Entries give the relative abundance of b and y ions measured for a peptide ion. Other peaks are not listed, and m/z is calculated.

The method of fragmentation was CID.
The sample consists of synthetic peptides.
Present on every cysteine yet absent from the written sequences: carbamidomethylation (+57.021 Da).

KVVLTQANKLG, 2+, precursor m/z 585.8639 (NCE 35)
189.123, 3 y2
228.171, 5 b2
315.682, 1 y6^2
317.218, 5 y3
327.239, 12 b3
370.737, 2 b7^2
422.748, 3 y8^2
427.758, 2 b8^2
431.261, 5 y4
440.323, 34 b4
472.282, 3 y9^2
491.806, 13 b9^2
502.298, 8 y5
541.371, 17 b5
548.348, 100 b10^2
630.357, 6 y6
669.429, 10 b6
731.405, 23 y7
740.466, 11 b7
844.489, 20 y8
854.509, 19 b8
943.557, 33 y9
982.604, 22 b9
1042.625, 19 y10

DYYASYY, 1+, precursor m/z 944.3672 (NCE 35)
345.145, 2 y2
432.177, 2 y3
442.161, 15 b3
503.214, 6 y4
513.198, 21 b4
600.230, 34 b5
666.277, 13 y5
763.293, 100 b6
829.340, 3 y6

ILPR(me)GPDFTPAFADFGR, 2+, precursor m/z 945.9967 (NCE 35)
379.209, 47 y3
494.345, 6 b4
506.285, 3 b9^2
551.366, 1 b5
565.273, 2 y5
712.341, 2 y6
763.446, 97 b7
783.378, 2 y7
832.913, 4 y15^2
880.431, 15 y8
910.515, 5 b8
981.479, 9 y9
1011.562, 6 b9
1128.547, 100 y10
1179.652, 4 b11
1243.574, 1 y11
1326.720, 3 b12
1340.627, 6 y12
1397.758, 26 b13
1512.785, 53 b14
1716.874, 2 b16

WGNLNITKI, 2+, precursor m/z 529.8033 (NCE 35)
244.108, 25 b2
260.197, 77 y2
358.151, 34 b3
361.245, 95 y3
408.253, 5 y7^2
464.256, 70 b8^2
471.235, 45 b4
474.329, 45 y4
585.278, 36 b5
588.372, 82 y5
698.362, 55 b6
701.456, 52 y6
799.410, 100 b7
815.499, 82 y7
872.520, 70 y8
927.505, 55 b8

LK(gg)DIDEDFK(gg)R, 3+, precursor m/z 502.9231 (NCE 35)
175.119, 17 y1
282.666, 48 y3^2
340.180, 41 y4^2
350.187, 20 b5^2
356.229, 16 b2
404.701, 44 y5^2
414.709, 23 b6^2
417.257, 86 y2
462.215, 16 y6^2
471.256, 33 b3
472.222, 48 b7^2
518.757, 28 y7^2
545.756, 9 b8^2
564.325, 81 y3
576.270, 22 y8^2
584.340, 25 b4
666.825, 17 b9^2
679.352, 72 y4
697.339, 70 y9^2
699.367, 100 b5
808.395, 14 y5
828.410, 23 b6
923.422, 5 y6
943.437, 31 b7
1090.505, 2 b8

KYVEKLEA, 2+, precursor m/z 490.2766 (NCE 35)
219.098, 5 y2
292.166, 11 b2
332.182, 4 y3
381.231, 9 b6^2
391.234, 32 b3
426.229, 2 y7^2
445.753, 45 b7^2
460.277, 13 y4
520.277, 14 b4
589.319, 21 y5
648.372, 14 b5
688.388, 65 y6
761.456, 19 b6
851.451, 100 y7

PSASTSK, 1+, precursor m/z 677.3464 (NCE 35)
234.145, 22 y2
256.129, 26 b3
335.193, 48 y3
343.161, 40 b4
422.225, 86 y4
444.209, 47 b5
493.262, 100 y5
531.241, 61 b6
580.294, 68 y6

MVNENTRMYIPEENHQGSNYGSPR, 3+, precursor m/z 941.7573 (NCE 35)
272.172, 1 y2
345.159, 1 b3
359.204, 1 y3
416.225, 6 y4
423.200, 2 b7^2
474.202, 3 b4
483.225, 1 y9^2
488.721, 2 b8^2
551.755, 14 y10^2
570.252, 2 b9^2
579.289, 9 y5
588.245, 1 b5
608.776, 8 y11^2
626.794, 1 b10^2
673.298, 8 y12^2
675.321, 1 b11^2
689.292, 2 b6
693.331, 9 y6
737.819, 3 y13^2
739.842, 3 b12^2
780.363, 11 y7
786.345, 95 y14^2
804.363, 2 b13^2
837.385, 67 y8
842.887, 5 y15^2
845.393, 8 b7
861.385, 2 b14^2
924.419, 26 y16^2
929.914, 38 b15^2
965.444, 41 y9
976.434, 7 b8
989.939, 4 y17^2
993.943, 32 b16^2
1022.454, 9 b17^2
1065.970, 3 b18^2
1067.990, 2 y18^2
1102.502, 12 y10
1118.514, 6 y19^2
1122.992, 6 b19^2
1139.497, 18 b9
1175.535, 5 y20^2
1204.523, 7 b20^2
1216.545, 10 y11
1233.034, 5 b21^2
1240.056, 3 y21^2
1252.581, 100 b10
1276.550, 7 b22^2
1297.078, 11 y22^2
1345.588, 5 y12
1346.612, 4 y23^2
1349.634, 2 b11
1474.631, 2 y13
1478.677, 11 b12
1571.683, 12 y14
1607.719, 8 b13
1721.762, 8 b14
1858.821, 1 b15

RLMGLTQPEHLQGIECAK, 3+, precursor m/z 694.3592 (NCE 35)
218.150, 2 y2
229.631, 1 b4^2
254.115, 2 y4^2
270.192, 2 b2
286.173, 3 b5^2
310.657, 2 y5^2
336.697, 7 b6^2
339.168, 3 y6^2
378.181, 15 y3
400.726, 3 b7^2
401.233, 3 b3
403.197, 4 y7^2
449.252, 3 b8^2
458.254, 9 b4
459.739, 8 y8^2
507.223, 20 y4
513.774, 12 b9^2
528.269, 54 y9^2
571.338, 19 b5
582.303, 100 b10^2
592.790, 14 y10^2
620.307, 16 y5
638.845, 51 b11^2
641.316, 92 y11^2
672.386, 86 b6
677.329, 89 y6
702.874, 14 b12^2
705.346, 2 y12^2
731.385, 39 b13^2
755.870, 9 y13^2
787.927, 33 b14^2
800.445, 96 b7
805.387, 40 y7
812.412, 5 y14^2
852.448, 46 b15^2
897.497, 8 b8
906.443, 5 y16^2
918.471, 63 y8
932.464, 34 b16^2
962.985, 2 y17^2
967.982, 31 b17^2
1026.540, 60 b9
1055.530, 21 y9
1163.599, 8 b10
1184.573, 3 y10
1276.683, 5 b11
1281.626, 24 y11